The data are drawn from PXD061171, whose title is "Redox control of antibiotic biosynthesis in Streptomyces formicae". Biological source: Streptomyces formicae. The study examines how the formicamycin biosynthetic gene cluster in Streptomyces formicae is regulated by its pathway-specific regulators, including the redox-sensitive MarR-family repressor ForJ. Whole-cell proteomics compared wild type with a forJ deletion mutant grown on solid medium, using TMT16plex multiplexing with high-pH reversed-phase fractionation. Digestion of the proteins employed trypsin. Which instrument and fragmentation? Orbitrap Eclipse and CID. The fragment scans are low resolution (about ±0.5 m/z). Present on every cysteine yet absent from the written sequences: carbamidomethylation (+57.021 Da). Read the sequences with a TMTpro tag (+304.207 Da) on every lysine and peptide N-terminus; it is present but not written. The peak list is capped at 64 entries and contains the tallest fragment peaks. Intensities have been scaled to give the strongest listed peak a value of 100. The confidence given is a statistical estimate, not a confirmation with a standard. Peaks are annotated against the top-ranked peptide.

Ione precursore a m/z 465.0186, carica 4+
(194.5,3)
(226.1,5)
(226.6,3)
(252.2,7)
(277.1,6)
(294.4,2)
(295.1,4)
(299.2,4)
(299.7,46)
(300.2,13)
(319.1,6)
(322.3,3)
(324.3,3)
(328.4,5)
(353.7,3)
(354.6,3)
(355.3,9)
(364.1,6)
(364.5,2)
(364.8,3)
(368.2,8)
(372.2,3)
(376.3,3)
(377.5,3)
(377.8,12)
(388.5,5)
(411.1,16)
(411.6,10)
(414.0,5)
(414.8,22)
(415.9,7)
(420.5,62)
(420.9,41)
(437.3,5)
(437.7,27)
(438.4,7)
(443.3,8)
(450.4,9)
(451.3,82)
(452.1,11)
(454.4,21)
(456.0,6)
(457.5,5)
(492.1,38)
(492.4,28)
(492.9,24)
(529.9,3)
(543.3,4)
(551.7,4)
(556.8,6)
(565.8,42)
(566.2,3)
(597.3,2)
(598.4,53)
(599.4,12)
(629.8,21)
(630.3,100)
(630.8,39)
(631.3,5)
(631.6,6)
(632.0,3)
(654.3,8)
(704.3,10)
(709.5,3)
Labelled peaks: 451.3 is y1; 598.4 is y2; 299.7 is y2++; 437.7 is y4++; 492.1 is b6++; 565.8 is b7++; 630.3 is b8++; 704.3 is b9++; 599.4 is y2 13C
Proposed sequence: NHQSLVFEFK 0.95
Chemical formula: C74[13C]14H135N17[15N]4O22
Calculated mass: 1856.0442 Da
Protein match: Glycerophosphoryl diester phosphodiesterase (KY5_1899, A0A291Q610)
Residues the ladder does not order: N1-V6